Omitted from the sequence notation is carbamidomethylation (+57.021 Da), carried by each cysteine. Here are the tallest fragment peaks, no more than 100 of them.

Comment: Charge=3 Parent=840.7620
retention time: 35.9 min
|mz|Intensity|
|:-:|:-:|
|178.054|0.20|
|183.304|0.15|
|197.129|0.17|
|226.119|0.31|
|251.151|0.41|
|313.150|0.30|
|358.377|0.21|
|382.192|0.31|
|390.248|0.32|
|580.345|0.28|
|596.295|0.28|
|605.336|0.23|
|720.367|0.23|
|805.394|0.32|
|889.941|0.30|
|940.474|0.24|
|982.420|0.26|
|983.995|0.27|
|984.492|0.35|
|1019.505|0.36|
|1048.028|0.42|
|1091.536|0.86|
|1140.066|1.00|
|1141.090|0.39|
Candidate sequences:
1) AAVPSGASTGIYEALELRDNDKSR, 0.90
Formula: C106H174N32O39
Cleavages seen: 8 of 23
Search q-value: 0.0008
Order taken from the database: A1-V3, G10-D21, K22-R24
Identified fragments: 390.248: y3, 889.941: y15^2, 940.474: y16^2, 983.995: y17^2, 1019.505: y18^2, 1048.028: y19^2, 1091.536: y20^2, 1140.066: y21^2, 197.129: int VP, 313.150: int PSGA, 984.492: y17^2 M+1

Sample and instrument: The sample is from Salmo salar. The digestion used trypsin. Fragmentation was carried out by HCD, with Q Exactive as the instrument.